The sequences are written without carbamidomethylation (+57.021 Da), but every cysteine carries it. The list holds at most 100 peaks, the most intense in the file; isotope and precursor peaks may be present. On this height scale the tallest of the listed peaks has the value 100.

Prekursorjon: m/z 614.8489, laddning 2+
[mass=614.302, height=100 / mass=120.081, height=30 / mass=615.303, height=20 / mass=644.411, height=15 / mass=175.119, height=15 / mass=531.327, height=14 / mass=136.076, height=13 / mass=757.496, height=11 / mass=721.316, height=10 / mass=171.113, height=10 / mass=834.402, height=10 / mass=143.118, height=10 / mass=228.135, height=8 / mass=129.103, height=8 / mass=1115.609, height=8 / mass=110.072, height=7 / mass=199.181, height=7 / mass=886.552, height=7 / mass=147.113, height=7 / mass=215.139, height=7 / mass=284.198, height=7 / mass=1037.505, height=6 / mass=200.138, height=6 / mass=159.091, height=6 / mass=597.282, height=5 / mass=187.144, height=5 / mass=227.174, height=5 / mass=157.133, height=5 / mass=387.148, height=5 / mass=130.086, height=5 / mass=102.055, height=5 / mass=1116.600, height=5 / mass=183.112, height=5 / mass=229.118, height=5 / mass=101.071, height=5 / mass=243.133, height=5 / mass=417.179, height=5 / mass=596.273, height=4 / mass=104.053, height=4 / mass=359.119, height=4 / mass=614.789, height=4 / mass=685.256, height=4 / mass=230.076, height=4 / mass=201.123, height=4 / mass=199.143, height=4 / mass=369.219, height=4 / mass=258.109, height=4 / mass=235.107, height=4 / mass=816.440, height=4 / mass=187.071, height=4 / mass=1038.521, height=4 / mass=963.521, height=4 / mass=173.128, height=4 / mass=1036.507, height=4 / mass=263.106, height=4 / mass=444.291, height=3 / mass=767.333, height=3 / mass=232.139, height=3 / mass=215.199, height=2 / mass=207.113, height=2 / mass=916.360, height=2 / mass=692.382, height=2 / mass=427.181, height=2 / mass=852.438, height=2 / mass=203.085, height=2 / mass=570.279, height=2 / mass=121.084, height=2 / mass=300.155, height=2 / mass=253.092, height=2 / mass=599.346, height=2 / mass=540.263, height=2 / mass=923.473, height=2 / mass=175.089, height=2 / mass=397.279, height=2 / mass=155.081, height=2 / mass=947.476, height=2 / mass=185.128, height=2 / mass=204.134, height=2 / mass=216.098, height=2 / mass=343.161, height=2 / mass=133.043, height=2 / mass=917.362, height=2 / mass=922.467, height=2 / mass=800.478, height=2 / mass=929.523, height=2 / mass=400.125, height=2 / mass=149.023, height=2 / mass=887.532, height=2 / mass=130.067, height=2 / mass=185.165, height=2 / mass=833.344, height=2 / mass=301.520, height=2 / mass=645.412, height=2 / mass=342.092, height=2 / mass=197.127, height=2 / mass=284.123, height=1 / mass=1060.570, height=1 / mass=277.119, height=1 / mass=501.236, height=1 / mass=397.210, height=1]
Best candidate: LN(deam)NELLSLVGR
Confidence: leaning
Other candidates: LNN(deam)ELLSLVGR, doubtful
Protein match: HAUS augmin like complex subunit 3 (HAUS3, A0A8V0YVG8); Protein positions: 163-173; Species: Gallus gallus; Neutral mass: 1227.683 Da
Matched peaks for the leading candidate: 644.411 y6; 175.119 y1; 531.327 y5; 757.496 y7; 1115.609 y10; 886.552 y8; 102.055 imm E; 229.118 b2; 359.119 internal N(deam)NE; 201.123 a2; 444.291 y4; 232.139 y2; 343.161 b3; 645.412 y6 13C

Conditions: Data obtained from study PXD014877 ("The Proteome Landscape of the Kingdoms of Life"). Experimental condition: organism: Gallus gallus; fraction: high-pH fraction 7. Cleavage enzyme: trypsin. Instrument used: Q Exactive. Fragmentation used: HCD.